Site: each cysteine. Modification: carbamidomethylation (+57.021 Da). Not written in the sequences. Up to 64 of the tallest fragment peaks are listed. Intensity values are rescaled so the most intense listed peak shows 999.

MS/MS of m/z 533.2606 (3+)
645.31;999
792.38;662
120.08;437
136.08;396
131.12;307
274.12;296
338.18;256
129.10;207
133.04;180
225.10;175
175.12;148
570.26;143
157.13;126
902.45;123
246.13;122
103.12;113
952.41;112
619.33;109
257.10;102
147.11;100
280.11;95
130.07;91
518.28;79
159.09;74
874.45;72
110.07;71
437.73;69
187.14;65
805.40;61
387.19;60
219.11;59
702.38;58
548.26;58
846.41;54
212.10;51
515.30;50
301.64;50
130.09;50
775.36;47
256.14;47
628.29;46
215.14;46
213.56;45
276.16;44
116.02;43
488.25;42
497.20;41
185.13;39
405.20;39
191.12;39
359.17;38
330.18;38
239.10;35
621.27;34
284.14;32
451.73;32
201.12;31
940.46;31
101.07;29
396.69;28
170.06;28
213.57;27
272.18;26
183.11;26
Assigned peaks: imm H at 110.07 | y1-H2O at 129.10 | y1-NH3 at 130.09 | imm C(cam) at 133.04 | y1 at 147.11 | imm W at 159.09 | b2 at 225.10 | y2 at 276.16 | b3 at 338.18 | y3-H2O at 387.19 | y3 at 405.20 | y7(2+) at 451.73 | y4 at 518.28 | y5 at 619.33 | b7-H2O at 775.36 | y6 at 805.40 | y7 at 902.45
Likeliest peptide: SHLPTCPWTIEEK
Confidence: secure, 99%
Alternatives: none close
Calculated mass: 1596.7606 Da
Matched intensity: 24%
Bonds covered: 9 of 12
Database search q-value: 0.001
Observed mass: 1596.760 Da
Order not shown by the fragments: S1-H2, P4-C6

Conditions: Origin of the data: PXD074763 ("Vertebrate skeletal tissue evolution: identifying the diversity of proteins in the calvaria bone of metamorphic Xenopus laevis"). The sample was taken from Xenopus laevis. The sample: material: calvaria bone (frontoparietal); time: stage NF60 (metamorphic tadpole). Digested with trypsin. The mass spectrometer was Q Exactive HF-X. Note that fragments of known charge are reported as if singly charged.